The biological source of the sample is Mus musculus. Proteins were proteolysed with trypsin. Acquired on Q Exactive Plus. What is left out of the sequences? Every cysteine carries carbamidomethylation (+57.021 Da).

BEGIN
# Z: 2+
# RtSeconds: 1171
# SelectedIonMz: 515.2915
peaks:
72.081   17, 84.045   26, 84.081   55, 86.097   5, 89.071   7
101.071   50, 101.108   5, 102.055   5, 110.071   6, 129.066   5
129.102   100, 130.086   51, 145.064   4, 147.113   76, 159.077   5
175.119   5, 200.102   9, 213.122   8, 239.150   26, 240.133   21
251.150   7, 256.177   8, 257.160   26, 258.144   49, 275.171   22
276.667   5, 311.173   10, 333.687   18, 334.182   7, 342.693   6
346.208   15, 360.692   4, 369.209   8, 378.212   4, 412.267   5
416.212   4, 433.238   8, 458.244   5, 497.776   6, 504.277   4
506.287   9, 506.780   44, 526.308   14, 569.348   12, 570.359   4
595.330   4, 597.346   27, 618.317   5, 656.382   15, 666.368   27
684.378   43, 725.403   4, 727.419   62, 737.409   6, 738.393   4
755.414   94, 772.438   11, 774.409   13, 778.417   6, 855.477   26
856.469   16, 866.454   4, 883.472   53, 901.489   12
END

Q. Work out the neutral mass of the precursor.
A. Result 1028.568 Da; calc: (m/z − 1.00728) × 2.

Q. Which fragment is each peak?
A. 129.102 y1-H2O; 755.414 b8; 147.113 y1; 727.419 a8; 84.081 immonium K-NH3; 883.472 b9; 130.086 y1-NH3; 101.071 immonium Q; 258.144 y2-NH3; 506.780 precursor-NH3(2+); 684.378 b7; 597.346 b6; 666.368 b7-H2O; 84.045 immonium Q-NH3; 855.477 a9; 239.150 b2-NH3; 257.160 y2-H2O; 275.171 y2; 333.687 b7-H2O(2+); 72.081 immonium V; 656.382 a7; 346.208 y3; 526.308 b5; 774.409 y8; 569.348 a6; 506.287 precursor-H2O(2+); 200.102 int. AQ; 433.238 y4; 256.177 b2; 369.209 b8-H2O(2+); 334.182 b7-NH3(2+); 737.409 b8-H2O; 342.693 b7(2+); 412.267 b4; 101.108 immonium K; 159.077 int. AS; 618.317 y6; 504.277 y5; 378.212 b8(2+); 738.393 b8-NH3; 416.212 y4-NH3; 866.454 b9-NH3

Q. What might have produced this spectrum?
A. VRGVNASAQK
Probability: 0.99

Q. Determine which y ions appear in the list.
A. y1, y2, y3, y4, y5, y6 and y8.